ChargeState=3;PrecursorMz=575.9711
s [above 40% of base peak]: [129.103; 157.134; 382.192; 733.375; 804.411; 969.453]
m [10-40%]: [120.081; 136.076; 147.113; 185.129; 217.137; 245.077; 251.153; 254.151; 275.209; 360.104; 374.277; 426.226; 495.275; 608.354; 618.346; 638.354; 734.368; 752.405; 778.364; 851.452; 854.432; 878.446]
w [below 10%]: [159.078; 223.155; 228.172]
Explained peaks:
- y1-H2O+, 129.10
- y1+, 147.11
- a2+, 217.14
- y2+, 275.21
- int DED, 360.10
- y3+, 374.28
- b3+, 382.19
- b7++, 426.23
- b4+, 495.28
- b5+, 608.35
- y5+, 618.35
- y6+, 733.38
- y7+, 804.41
- b7+, 851.45
Peptide: MIHLLQDAADEDVKK - 99%
Molecular formula: C74H124N20O25S | Monoisotopic mass: 1724.8767 Da | Bonds covered: 10 of 14 | Order not shown by the fragments: M1-H3, Q6-D7, E11-D12

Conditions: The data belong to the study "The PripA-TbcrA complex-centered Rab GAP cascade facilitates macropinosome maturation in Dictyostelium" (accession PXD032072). The biological source of the sample is Dictyostelium discoideum. Protease: trypsin. Measured on Q Exactive (HCD).